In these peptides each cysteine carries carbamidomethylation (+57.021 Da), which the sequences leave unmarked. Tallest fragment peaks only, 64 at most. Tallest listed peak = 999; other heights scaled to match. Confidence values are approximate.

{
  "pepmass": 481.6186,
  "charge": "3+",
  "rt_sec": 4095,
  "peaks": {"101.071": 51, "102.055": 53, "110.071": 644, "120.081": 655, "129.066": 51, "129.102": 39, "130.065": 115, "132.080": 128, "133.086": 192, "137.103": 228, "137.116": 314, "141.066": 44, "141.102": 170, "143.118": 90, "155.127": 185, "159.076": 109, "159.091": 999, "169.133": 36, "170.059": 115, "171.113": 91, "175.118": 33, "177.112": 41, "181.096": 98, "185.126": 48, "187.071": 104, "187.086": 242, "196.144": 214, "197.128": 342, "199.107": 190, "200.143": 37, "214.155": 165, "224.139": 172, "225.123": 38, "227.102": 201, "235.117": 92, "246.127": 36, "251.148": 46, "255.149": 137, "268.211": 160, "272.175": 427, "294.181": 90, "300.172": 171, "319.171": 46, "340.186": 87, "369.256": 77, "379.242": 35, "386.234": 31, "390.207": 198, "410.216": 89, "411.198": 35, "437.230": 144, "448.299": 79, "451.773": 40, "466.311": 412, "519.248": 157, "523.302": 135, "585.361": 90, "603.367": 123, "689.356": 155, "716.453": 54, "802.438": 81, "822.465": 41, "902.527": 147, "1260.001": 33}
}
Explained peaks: a1 = 101.071, imm(H) = 110.071, y1-H2O = 137.116, y1 = 155.127, imm(W) = 159.091, a2 = 214.155, b2-H2O = 224.139, b2-NH3 = 225.123, y2 = 268.211, y3 = 369.256, b3-H2O = 410.216, b3-NH3 = 411.198, int WLH = 437.230, y4-H2O = 448.299, y7++ = 451.773, y4 = 466.311, b4-H2O = 523.302, y5-H2O = 585.361, y5 = 603.367, y6 = 716.453, b6-H2O = 822.465, y7 = 902.527
Rank 1: QLWIWLHPTLK[+8.0142]
Confidence: 0.99
Mods: a heavy SILAC label on K11
Theoretical neutral mass: 1441.8325 Da
Mass error: +1.0 ppm
Explained intensity: 43%
Cleavages seen: 7 of 10
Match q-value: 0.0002
Order not fixed by the main ion series: Q1-I4

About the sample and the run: Organism(s): Homo sapiens. Sample details: strain: HEK293T; material: nuclear extract pull-down; extract: mononucleosome pull-down, in-gel digest; bait: H2AK119ub1 mononucleosome and unmodified H2A mononucleosome mixed. The digest was prepared with trypsin. Fragment spectra were generated by HCD and measured on Q Exactive.